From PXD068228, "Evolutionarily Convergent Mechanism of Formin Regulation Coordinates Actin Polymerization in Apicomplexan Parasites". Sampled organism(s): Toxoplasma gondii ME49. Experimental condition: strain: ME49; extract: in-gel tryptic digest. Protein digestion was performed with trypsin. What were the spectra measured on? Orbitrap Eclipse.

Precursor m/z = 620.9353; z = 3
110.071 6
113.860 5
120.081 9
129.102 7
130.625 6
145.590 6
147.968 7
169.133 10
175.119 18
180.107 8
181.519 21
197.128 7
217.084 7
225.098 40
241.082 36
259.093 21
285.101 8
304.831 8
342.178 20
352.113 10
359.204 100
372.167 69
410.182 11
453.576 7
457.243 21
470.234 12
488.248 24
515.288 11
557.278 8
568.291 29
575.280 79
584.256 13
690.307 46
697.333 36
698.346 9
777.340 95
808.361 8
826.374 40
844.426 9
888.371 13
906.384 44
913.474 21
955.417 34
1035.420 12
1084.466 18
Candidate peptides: {"SHFPVEEEESDSEPSR": "99%"}
Theoretical neutral mass: 1859.7810 Da
Bonds covered: 12 of 15
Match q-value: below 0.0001
Observed mass: 1859.784 Da
Identified fragments: immonium H (110.07), immonium F (120.08), int. PV-CO (169.13), y1 (175.12), y3^2 (180.11), int. PV (197.13), int. ES (217.08), b2 (225.10), int. EE-H2O (241.08), int. EE (259.09), y3-NH3 (342.18), y3 (359.20), b3 (372.17), y4-H2O (470.23), y4 (488.25), b5 (568.29), y5 (575.28), int. PVEEE (584.26), y6 (690.31), b6 (697.33), y7 (777.34), b7-H2O (808.36), b7 (826.37), y8-H2O (888.37), y8 (906.38), b8 (955.42), y9 (1035.42), b9 (1084.47)